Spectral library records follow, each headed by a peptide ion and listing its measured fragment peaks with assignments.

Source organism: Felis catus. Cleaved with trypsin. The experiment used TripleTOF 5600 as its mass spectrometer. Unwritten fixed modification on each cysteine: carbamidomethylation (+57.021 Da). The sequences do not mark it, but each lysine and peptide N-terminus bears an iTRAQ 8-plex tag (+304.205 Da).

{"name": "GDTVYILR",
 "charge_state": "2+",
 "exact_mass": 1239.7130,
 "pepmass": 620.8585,
 "mz": [136.08, 143.10, 175.12, 201.18, 203.18, 205.19, 219.19, 271.17, 451.32, 477.26, 578.31, 663.41, 677.36, 677.39, 764.46, 765.49, 812.43, 840.42, 840.44, 879.49, 936.48, 936.52, 936.55, 937.51, 937.54, 953.52, 1018.53, 1020.54, 1022.52, 1074.60, 1092.59, 1092.61, 1092.64, 1094.58, 1094.62, 1094.65, 1096.63, 1098.60, 1098.64, 1240.71],
 "intensity": [0.142, 0.056, 0.286, 0.114, 0.114, 0.099, 0.075, 0.106, 0.106, 0.263, 0.088, 0.059, 0.179, 0.142, 0.320, 0.064, 0.061, 0.123, 0.170, 0.069, 0.279, 0.394, 0.163, 0.124, 0.075, 0.092, 0.093, 0.062, 0.067, 0.069, 0.103, 0.072, 0.061, 0.085, 0.085, 0.090, 0.085, 0.108, 0.157, 1.000],
 "assignment": ["Y immonium", "", "y(1)", "", "", "", "", "y(2)-NH3", "", "b(2)", "b(3)", "y(5)", "", "b(4)", "y(6)", "", "", "", "b(5)", "y(7)", "", "", "", "", "", "b(6)", "", "", "", "", "", "", "", "", "", "", "", "", "", "p"]}
Assignment confidence: 0.99